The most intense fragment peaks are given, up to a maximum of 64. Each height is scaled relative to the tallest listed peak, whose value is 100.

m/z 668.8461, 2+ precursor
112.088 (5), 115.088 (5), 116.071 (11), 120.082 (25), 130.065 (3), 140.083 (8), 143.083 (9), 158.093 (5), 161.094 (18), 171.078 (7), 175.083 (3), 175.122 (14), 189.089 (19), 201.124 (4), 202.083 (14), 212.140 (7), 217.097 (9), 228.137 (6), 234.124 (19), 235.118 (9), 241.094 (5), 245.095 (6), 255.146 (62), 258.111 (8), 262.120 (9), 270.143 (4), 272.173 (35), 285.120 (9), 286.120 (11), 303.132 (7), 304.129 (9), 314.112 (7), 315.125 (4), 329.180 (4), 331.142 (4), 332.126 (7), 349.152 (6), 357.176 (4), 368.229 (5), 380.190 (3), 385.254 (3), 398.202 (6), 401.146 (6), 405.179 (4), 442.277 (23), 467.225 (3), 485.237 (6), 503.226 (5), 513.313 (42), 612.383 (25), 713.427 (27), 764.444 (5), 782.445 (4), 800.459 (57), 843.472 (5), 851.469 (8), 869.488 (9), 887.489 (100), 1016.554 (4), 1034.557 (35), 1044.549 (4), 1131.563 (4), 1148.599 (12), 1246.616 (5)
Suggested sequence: TSNFSSTVAGLPR
Match confidence: 0.99
Formula: C57H93N17O20
Intensity explained: 75%
Bond coverage: 11 of 12
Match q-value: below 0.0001
Protein match: 5-methyltetrahydropteroyltriglutamate--homocysteine methyltransferase (metE, Q8NRB3)
Location: 2-14
Measured neutral mass: 1335.678 Da
Order not fixed by the main ion series: T1-S2
Marked peaks: 175.122 [y1 +R] | 272.173 [y2 +P] | 385.254 [y3 +L] | 442.277 [y4 +G] | 513.313 [y5 +A] | 612.383 [y6 +V] | 713.427 [y7 +T] | 800.459 [y8 +S] | 887.489 [y9 +S] | 1034.557 [y10 +F] | 1148.599 [y11 +N] | 189.089 [b2 +TS] | 303.132 [b3 +N] | 158.093 [y1-NH3] | 255.146 [y2-NH3] | 368.229 [y3-NH3] | 782.445 [y8-H2O] | 869.488 [y9-H2O] | 1016.554 [y10-H2O] | 1131.563 [y11-NH3] | 171.078 [b2-H2O] | 285.120 [b3-H2O] | 161.094 [a2] | 201.124 [internal TV] | 202.083 [internal SN] | 234.124 [internal NF-CO] | 262.120 [internal NF] | 329.180 [internal TVAG] | 331.142 [internal SNF-H2O] | 349.152 [internal SNF] | 120.082 [immonium F]

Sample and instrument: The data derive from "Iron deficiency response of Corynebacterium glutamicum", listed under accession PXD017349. The sample derives from Corynebacterium glutamicum ATCC 13032. Experimental condition: strain: ATCC 13032; genotype: wild type; material: cells; medium: glucose minimal medium; time: late exponential phase; treatment: regular iron; dose: 36 µM iron. enzyme=trypsin. The data come from TripleTOF 6600.